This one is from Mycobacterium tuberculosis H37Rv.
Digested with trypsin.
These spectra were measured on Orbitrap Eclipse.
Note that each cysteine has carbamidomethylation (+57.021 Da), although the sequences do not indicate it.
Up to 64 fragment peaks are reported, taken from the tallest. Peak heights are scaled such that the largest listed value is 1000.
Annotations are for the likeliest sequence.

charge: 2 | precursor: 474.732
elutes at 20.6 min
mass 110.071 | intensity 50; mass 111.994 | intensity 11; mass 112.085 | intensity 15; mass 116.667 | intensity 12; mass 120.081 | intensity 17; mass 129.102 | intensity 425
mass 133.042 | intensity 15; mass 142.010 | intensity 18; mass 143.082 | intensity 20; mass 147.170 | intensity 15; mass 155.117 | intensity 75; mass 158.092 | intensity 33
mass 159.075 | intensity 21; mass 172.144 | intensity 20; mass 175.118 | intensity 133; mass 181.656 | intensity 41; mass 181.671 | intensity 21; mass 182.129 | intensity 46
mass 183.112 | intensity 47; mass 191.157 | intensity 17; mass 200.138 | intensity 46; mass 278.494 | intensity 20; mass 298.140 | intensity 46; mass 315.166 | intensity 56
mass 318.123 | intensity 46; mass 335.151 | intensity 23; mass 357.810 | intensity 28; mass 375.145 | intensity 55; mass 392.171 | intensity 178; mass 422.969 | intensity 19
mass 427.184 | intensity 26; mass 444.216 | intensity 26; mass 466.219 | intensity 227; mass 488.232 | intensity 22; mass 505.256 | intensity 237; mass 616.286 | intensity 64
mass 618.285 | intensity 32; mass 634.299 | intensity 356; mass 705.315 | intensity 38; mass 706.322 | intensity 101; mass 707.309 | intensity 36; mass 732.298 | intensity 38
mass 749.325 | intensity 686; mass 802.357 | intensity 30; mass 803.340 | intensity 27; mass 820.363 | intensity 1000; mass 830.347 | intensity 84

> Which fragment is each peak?
175.118,y1+ +R
335.151,y2+ +C
392.171,y3+ +G
505.256,y4+ +L
634.299,y5+ +E
749.325,y6+ +D
820.363,y7+ +A
200.138,b2+ +KA
315.166,b3+ +D
444.216,b4+ +E
158.092,y1-NH3+
318.123,y2-NH3+
375.145,y3-NH3+
488.232,y4-NH3+
616.286,y5-H2O+
732.298,y6-NH3+
802.357,y7-H2O+
803.340,y7-NH3+
182.129,b2-H2O+
183.112,b2-NH3+
298.140,b3-NH3+
427.184,b4-NH3+
172.144,a2+
466.219,p-NH3++
133.042,imm C(cam)

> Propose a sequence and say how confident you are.
KADELGCR - confident

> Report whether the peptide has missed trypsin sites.
After K1; 1 in total.